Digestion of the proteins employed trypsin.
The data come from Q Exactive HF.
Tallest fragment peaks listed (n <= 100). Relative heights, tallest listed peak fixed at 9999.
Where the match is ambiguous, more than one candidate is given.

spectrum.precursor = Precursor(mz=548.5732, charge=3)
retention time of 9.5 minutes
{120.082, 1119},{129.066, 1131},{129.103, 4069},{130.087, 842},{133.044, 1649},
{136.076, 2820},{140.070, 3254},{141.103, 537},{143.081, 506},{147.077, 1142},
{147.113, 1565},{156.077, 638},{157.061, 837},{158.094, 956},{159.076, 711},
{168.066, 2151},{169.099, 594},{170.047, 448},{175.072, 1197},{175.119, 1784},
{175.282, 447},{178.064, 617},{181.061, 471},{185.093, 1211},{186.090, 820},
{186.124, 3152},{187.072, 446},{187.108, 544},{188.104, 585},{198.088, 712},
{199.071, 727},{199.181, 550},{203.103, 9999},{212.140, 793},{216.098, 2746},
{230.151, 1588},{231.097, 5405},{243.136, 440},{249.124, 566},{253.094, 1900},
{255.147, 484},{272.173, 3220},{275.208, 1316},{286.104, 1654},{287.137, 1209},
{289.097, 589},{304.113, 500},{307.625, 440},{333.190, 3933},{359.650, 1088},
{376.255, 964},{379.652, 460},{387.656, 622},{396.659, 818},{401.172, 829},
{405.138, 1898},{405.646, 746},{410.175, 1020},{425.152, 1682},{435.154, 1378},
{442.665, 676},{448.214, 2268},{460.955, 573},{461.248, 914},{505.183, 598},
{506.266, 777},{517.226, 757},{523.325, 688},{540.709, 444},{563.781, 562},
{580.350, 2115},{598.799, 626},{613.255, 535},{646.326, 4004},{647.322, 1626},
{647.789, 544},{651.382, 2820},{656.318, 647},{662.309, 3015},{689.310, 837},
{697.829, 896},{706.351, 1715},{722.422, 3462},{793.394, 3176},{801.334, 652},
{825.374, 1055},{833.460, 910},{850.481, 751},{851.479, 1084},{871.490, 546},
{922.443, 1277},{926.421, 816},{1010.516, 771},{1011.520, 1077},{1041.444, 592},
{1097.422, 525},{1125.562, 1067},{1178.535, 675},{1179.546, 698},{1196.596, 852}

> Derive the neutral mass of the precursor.
1642.698 Da, found by subtracting 1.00728 from the m/z and multiplying the difference by 3.

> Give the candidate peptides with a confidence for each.
NVHDHDTYDVDGTR (secure, 99%)

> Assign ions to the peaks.
immonium Y 136.076
y1-NH3 158.094
y1 175.119
a2 186.124
y4-NH3^2 216.098
y3 333.190
b6^2 359.650
b7-H2O^2 401.172
b7^2 410.175
y4 448.214
b9-NH3^2 540.709
y6 662.309
b7-H2O 801.334
y7 825.374
y8 926.421
y9 1041.444
b9 1097.422

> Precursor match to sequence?
Taking 548.5730 as the calculated m/z, the error equals +0.4 ppm.